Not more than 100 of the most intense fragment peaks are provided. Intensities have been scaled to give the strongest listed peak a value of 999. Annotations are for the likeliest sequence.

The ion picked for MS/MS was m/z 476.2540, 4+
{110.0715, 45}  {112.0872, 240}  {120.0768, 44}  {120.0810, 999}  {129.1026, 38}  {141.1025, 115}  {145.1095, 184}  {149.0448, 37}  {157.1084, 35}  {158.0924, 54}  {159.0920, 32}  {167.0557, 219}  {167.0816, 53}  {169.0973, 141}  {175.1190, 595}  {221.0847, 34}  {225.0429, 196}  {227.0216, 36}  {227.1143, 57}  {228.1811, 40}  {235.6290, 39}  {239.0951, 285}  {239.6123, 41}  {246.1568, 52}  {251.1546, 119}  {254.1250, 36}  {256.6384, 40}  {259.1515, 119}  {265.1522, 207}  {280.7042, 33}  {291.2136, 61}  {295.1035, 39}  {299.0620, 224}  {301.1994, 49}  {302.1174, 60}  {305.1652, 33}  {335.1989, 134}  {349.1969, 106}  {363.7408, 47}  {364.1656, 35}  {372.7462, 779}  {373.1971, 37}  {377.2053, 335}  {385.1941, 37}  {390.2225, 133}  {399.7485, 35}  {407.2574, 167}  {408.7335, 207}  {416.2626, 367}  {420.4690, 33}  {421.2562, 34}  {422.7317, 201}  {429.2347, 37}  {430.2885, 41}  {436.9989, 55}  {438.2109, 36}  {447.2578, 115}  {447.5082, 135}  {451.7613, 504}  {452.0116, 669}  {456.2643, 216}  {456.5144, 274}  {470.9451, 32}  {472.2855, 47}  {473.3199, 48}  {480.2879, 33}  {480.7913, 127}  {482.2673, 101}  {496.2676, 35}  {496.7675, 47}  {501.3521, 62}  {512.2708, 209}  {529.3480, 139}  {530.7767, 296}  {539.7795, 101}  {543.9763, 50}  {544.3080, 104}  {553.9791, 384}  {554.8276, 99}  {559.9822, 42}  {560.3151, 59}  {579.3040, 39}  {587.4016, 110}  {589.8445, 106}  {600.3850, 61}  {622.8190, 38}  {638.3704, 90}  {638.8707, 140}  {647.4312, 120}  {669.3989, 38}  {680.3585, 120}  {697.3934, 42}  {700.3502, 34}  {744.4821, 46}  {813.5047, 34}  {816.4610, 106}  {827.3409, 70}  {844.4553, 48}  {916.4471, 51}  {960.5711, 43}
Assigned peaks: imm F (120.08) | y5 2+ (372.75) | p-H3PO4 4+ iso1 (452.01) | y1 (175.12) | p-H3PO4 4+ (451.76) | b8-H3PO4 2+ (530.78) | imm R-NH3 (112.09) | b3-NH3 (512.27) | b3 2+ (265.15) | b6 2+ (422.73) | tag ion (145.11) | y6-H3PO4 2+ (407.26) | internal-PA (169.10) | y10-H3PO4 2+ iso1 (638.87) | y7-H3PO4 2+ (480.79) | b5-NH3 (680.36) | y4 (647.43) | b1 (259.15) | internal-PA-CO (141.10) | b5 2+ (349.20) | y9-H3PO4 2+ (589.84) | a6 (816.46) | y10-H3PO4 2+ (638.37) | y1-NH3 (158.09) | internal-SLK(+144.10) (473.32) | b6 (844.46) | y5-H2O 2+ (363.74) | y5 (744.48) | y7-H3PO4 (960.57) | b5 (697.39) | y2-NH3 (430.29) | b3-NH3 2+ (256.64) | b9-H3PO4 2+ (579.30) | b10-H3PO4 2+ (622.82) | b2 (373.20) | y1-H2O (157.11) | b7 2+ (496.27) | y6-H3PO4 (813.50) | b4-NH3 2+ (305.17) | y3 2+ (280.70)
Possible identities:
- (+144.10)-NNRPAFFS(+79.97)PSLK(+144.10)R - high, 99%
Modified residues: an iTRAQ 4-plex tag on the N-terminus, phosphorylation on S8 and an iTRAQ 4-plex tag on K12
Molecular formula: C77[13C]6H133N24[15N]2O23P
Theoretical neutral mass: 1900.9917 Da
Bond coverage: 10 of 12
Residues whose order the peaks leave open: P4-A5, L11-K12

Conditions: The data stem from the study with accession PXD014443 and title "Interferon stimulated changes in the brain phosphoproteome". The material is from Mus musculus. Sample conditions: material: primary astrocytes; extract: singly phosphorylated peptides; fraction: 2. Proteins were subjected to digestion with trypsin. Spectra from Q Exactive.